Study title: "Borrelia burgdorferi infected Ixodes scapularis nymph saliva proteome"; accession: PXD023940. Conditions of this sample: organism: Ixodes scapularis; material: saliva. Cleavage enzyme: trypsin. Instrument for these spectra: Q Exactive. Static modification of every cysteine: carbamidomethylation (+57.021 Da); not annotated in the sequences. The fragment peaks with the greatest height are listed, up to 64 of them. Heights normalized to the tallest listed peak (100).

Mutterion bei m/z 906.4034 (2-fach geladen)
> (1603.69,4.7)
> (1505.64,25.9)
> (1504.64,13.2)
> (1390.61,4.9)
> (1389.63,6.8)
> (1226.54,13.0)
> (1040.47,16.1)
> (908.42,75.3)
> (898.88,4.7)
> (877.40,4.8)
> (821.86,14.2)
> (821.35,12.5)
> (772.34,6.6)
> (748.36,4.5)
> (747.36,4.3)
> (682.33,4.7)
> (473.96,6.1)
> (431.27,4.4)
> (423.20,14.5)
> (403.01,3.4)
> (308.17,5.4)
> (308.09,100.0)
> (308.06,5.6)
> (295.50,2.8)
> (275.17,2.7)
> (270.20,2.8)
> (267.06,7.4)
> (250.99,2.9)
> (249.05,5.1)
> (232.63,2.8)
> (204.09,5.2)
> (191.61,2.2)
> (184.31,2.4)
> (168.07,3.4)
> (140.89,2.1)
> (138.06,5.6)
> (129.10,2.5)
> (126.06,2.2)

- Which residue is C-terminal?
  Residue: lysine (K).

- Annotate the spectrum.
  - 129.10: y1-18
- 275.17: y2
- 308.17: b3
- 423.20: b4
- 431.27: y3
- 748.36: y6
- 772.34: b6
- 821.35: y12(2+)
- 821.86: y12(2+) iso1
- 877.40: y7
- 1040.47: y8
- 1226.54: y9
- 1389.63: y10
- 1504.64: y11

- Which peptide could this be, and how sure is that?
  - GLHDYWYESDDRQK, 99%